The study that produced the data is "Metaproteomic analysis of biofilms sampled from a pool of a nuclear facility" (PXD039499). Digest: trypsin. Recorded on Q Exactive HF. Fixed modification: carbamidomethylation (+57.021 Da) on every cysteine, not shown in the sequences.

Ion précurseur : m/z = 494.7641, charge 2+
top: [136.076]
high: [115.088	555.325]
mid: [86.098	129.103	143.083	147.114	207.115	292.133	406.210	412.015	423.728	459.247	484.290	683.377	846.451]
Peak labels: y_1+ (147.114) | y_4+ (484.290) | y_5+ (555.325) | y_6+ (683.377) | y_7+ (846.451) | y_7++ (423.728) | y_8++ (459.247) | b_2+ (143.083) | y_1-H2O+ (129.103) | a_2+ (115.088) | internal-YQ (292.133) | Imm-L/I (86.098) | Imm-Y (136.076)
Proposed peptide: AAYQAHLSK (near certain)
Modifications: none | Chemical formula: C44H69N13O13 | Precursor error: -0.1 ppm | Cleavages seen: 6 of 8 | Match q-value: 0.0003 | Residues whose order the peaks leave open: H6-S8